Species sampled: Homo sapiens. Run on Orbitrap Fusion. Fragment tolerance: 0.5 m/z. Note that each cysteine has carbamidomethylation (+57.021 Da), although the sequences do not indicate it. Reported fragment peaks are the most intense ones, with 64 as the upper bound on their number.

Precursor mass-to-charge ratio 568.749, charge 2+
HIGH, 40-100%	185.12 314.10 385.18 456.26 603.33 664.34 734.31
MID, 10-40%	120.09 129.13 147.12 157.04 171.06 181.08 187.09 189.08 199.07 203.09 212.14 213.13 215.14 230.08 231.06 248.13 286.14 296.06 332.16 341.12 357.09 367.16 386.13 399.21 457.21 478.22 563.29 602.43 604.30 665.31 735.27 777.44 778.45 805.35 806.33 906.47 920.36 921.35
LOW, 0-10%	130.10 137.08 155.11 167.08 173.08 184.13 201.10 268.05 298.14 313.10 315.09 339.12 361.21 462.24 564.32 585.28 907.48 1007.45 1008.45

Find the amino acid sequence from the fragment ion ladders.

The precursor is at m/z 568.749, its charge is 2+, and its neutral mass is 1135.483 Da.

From the C-terminus, the y series, with water plus one proton (19.018) as its origin:
y? 185.12: +166.10 = residues left unassigned
y? 314.10: +128.98 = E
y? 385.18: +71.08 = A
y? 456.26: +71.08 = A
y? 603.33: +147.07 = F
y? 734.31: +130.98 = M
y? 805.35: +71.04 = A
y? 920.36: +115.01 = D
y? 1007.45: +87.09 = S
Intact peptide (MH+) less the final y ion: 129.04 = E

These singly charged ions give only part of the sequence: ESDAMFAAE{166.10}.

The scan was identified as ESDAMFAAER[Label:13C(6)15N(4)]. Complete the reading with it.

Gap 166.10 -> R[Label:13C(6)15N(4)] (166.109)
The peptide's calculated mass is 1135.484 Da.

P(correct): 99%
Peak annotations: 185.12 -> y1, 314.10 -> y2, 385.18 -> y3, 456.26 -> y4, 603.33 -> y5, 734.31 -> y6, 805.35 -> y7, 920.36 -> y8, 1007.45 -> y9, 332.16 -> b3, 167.08 -> y1-H2O, 367.16 -> y3-H2O, 585.28 -> y5-H2O, 199.07 -> b2-H2O, 189.08 -> a2, 120.09 -> Imm-F, 386.13 -> y3 iso1, 457.21 -> y4 iso1, 604.30 -> y5 iso1, 735.27 -> y6 iso1, 806.33 -> y7 iso1, 921.35 -> y8 iso1, 1008.45 -> y9 iso1